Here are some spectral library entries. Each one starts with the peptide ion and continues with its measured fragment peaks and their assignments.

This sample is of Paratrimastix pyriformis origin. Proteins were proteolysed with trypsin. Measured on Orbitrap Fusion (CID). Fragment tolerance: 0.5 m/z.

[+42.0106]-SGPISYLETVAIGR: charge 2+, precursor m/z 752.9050
```text
232.2 <51> [y2]
345.3 <46> [y3]
351.3 <4>
369.2 <6> [a4]
397.3 <16> [b4]
416.3 <74> [y4]
466.2 <5> [b5-H2O]
484.2 <14> [b5]
515.3 <24> [y5]
616.4 <27> [y6]
629.2 <30>
647.1 <4>
659.9 <8> [y12²⁺]
688.3 <21> [y13²⁺]
727.3 <3> [y7-H2O]
734.8 <6>
743.9 <43> [parent-H2O²⁺]
745.4 <25> [y7]
760.4 <7> [b7]
806.5 <4>
858.6 <43> [y8]
889.3 <15> [b8]
946.4 <3>
972.5 <3> [b9-H2O]
990.5 <16> [b9]
1021.6 <30> [y9]
1071.6 <70> [b10-H2O]
1073.0 <5>
1089.6 <21> [b10]
1090.6 <4>
1108.6 <31> [y10]
1109.8 <3> [y10 iso1]
1142.7 <4> [b11-H2O]
1160.6 <57> [b11]
1161.6 <6> [b11 iso1]
1255.7 <4> [b12-H2O]
1272.9 <5>
1273.8 <100> [b12]
1274.7 <16> [b12 iso1]
1330.8 <6> [b13]
```
Confidence: 99%

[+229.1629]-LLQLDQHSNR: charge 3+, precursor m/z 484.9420
```text
221.2 <4>
229.2 <5>
248.3 <5>
249.2 <5>
257.1 <14> [y4²⁺]
289.2 <6> [y2]
292.8 <5>
303.8 <20>
312.5 <100>
313.4 <6>
321.2 <13> [y5²⁺]
343.3 <7> [b1]
361.3 <4>
376.2 <44> [y3]
377.2 <5> [y3 iso1]
378.7 <6> [y6²⁺]
435.4 <7> [y7²⁺]
456.3 <19> [b2]
467.3 <4>
473.3 <35>
479.1 <93> [parent-H2O³⁺]
513.2 <34> [y4]
514.2 <4> [y4 iso1]
517.3 <4>
525.3 <9>
539.4 <15> [b7²⁺]
582.8 <5> [b8²⁺]
584.3 <44> [b3]
585.5 <7> [b3 iso1]
624.2 <6>
630.9 <4> [b9-H2O²⁺]
639.9 <4> [b9²⁺]
641.3 <16> [y5]
649.4 <8>
697.5 <13> [b4]
756.3 <14> [y6]
812.5 <54> [b5]
813.6 <12> [b5 iso1]
869.5 <4> [y7]
940.9 <14>
```
Confidence: 99%

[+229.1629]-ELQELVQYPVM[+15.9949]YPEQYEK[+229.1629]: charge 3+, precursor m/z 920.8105
```text
344.3 <24>
376.2 <10> [y1]
421.9 <10> [b5²⁺]
471.5 <27> [b6²⁺]
505.3 <11> [y2]
507.2 <19>
511.9 <45> [y6²⁺]
593.4 <15> [y7²⁺]
617.1 <47> [b8²⁺]
667.0 <26> [y8²⁺]
668.4 <22> [y3]
729.4 <18> [b4]
764.8 <97> [y10²⁺]
765.5 <74>
788.9 <13> [b11²⁺]
842.4 <24> [b5]
843.6 <12> [b5 iso1]
846.8 <100> [y11²⁺]
870.1 <13> [b12²⁺]
899.4 <10>
900.2 <17>
910.7 <24> [y12²⁺]
941.6 <32> [b6]
942.7 <19> [b6 iso1]
1022.6 <89> [y6]
1023.6 <39> [y6 iso1]
1069.7 <51> [b7]
1070.7 <29> [b7 iso1]
1185.8 <23> [y7]
1186.6 <16> [y7 iso1]
1232.8 <99> [b8]
1233.8 <78> [b8 iso1]
1234.8 <23>
1332.7 <9> [y8]
1428.9 <10> [b10]
1429.8 <12>
1528.8 <24> [y10]
1530.0 <36>
1738.9 <9> [b12]
1740.1 <10>
```
Confidence: 99%

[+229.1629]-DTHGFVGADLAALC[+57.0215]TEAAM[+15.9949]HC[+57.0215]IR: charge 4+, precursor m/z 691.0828
```text
320.7 <32> [b4²⁺]
345.3 <23> [b1]
380.2 <32>
394.3 <37> [b5²⁺]
430.0 <17>
444.0 <43> [b6²⁺]
472.3 <25> [b7²⁺]
507.9 <12> [b8²⁺]
527.3 <13>
565.2 <30> [b3-H2O or b9²⁺]
565.8 <17>
583.2 <13> [b3]
622.0 <28> [b10²⁺]
629.7 <11>
632.0 <11>
657.6 <51> [b11²⁺]
659.2 <50> [y18³⁺]
663.8 <11>
668.9 <10>
670.5 <30>
675.4 <68>
677.1 <13>
677.9 <13>
682.3 <29>
700.4 <12>
708.9 <10>
725.2 <13> [y12²⁺]
760.5 <24> [y13²⁺]
761.3 <12>
803.5 <11> [y6]
806.5 <14> [y22³⁺]
817.2 <18> [y14²⁺]
837.6 <11>
874.5 <18> [y7 or y15²⁺]
875.5 <13>
908.5 <11>
910.5 <16>
938.7 <100> [y17²⁺]
939.6 <18>
988.5 <47>
```
Confidence: 99%

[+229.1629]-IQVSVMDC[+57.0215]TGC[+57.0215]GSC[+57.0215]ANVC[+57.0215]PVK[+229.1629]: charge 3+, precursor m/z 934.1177
```text
376.3 <19> [y1]
570.3 <8> [b3]
572.4 <43> [y3]
573.4 <9> [y3 iso1]
732.3 <70> [y4]
733.5 <21> [y4 iso1]
756.4 <15> [b5]
769.2 <7>
809.8 <39>
812.2 <16>
812.9 <5> [b13²⁺]
831.5 <7> [y5]
834.5 <6>
845.9 <8>
870.2 <8>
887.7 <8>
893.3 <10> [b14²⁺]
894.5 <14>
895.6 <8>
898.3 <12>
899.4 <98>
916.9 <13>
917.7 <8>
922.6 <10>
923.5 <7>
945.5 <8> [y6]
956.4 <6>
957.4 <8> [y15²⁺]
958.6 <7>
1026.4 <8>
1027.1 <7>
1035.1 <100> [b17²⁺]
1035.9 <29>
1036.5 <8>
1106.4 <8>
1115.2 <10> [b18²⁺]
1115.8 <7> [y18²⁺]
1162.7 <8> [b8]
1213.9 <15>
1264.7 <6>
```
Confidence: 99%

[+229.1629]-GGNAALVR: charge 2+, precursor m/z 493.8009
```text
158.1 <7> [y1-NH3]
175.2 <40> [y1]
230.3 <12>
257.2 <15> [y2-NH3]
272.2 <4>
274.2 <5> [y2]
300.7 <5>
340.3 <45>
357.2 <8>
370.2 <7> [y3-NH3]
387.2 <4> [y3]
458.3 <12> [y4 or b3]
461.9 <9>
467.8 <9>
470.8 <4>
472.6 <45>
475.9 <4>
482.7 <5>
485.0 <41> [parent-H2O²⁺]
487.8 <10>
529.3 <27> [y5 or b4]
572.3 <5> [a5]
600.3 <69> [b5]
601.2 <6> [b5 iso1]
626.1 <5>
662.0 <4>
685.4 <5> [a6]
700.4 <5> [y7]
713.4 <100> [b6]
714.6 <6>
715.5 <5>
757.4 <15>
784.4 <6> [a7]
801.4 <16>
812.6 <75> [b7]
828.5 <49>
829.5 <33>
830.5 <9>
831.4 <12>
832.5 <41>
```
Confidence: 98%